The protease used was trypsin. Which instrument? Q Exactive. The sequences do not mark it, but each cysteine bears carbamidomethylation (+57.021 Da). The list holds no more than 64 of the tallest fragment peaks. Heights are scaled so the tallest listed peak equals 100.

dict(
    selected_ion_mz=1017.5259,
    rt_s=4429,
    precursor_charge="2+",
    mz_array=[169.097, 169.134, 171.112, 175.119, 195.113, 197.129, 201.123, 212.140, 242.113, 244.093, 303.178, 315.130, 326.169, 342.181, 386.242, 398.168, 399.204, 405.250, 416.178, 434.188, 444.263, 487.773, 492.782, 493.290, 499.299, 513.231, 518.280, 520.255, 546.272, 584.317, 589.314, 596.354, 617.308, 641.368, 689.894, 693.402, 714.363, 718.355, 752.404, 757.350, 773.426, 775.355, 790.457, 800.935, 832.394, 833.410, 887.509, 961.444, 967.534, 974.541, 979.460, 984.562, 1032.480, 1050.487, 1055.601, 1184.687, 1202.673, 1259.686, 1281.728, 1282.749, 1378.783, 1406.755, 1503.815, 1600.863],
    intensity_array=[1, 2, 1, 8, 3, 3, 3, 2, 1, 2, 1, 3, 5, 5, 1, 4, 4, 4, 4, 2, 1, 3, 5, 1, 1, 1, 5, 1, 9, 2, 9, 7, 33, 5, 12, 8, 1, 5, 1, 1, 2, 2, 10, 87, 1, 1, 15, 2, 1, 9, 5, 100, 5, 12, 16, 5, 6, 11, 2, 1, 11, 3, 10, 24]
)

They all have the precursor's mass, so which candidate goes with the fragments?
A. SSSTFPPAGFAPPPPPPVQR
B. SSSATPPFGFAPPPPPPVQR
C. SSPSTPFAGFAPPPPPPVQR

The answer is B. Matched b and y fragment ions: 15 for A, 20 for B and 15 for C.

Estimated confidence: high
Ion assignments:
169.097 AP internal
169.134 PV-CO internal
175.119 y1
195.113 PP internal
197.129 PV internal
244.093 b3-H2O
303.178 y2
315.130 b4-H2O
342.181 PPF internal
399.204 PPFG internal
416.178 b5-H2O
434.188 b5
499.299 y4
513.231 b6-H2O
520.255 PFGFA internal
546.272 PPFGF internal
596.354 y5
617.308 PPFGFA internal
693.402 y6
752.404 y14^2
757.350 b8-H2O
773.426 y7-NH3
775.355 b8
790.457 y7
800.935 y15^2
887.509 y8
961.444 b10-H2O
967.534 y9-NH3
979.460 b10
984.562 y9
1032.480 b11-H2O
1050.487 b11
1055.601 y10
1202.673 y11
1259.686 y12
1406.755 y13
1503.815 y14
1600.863 y15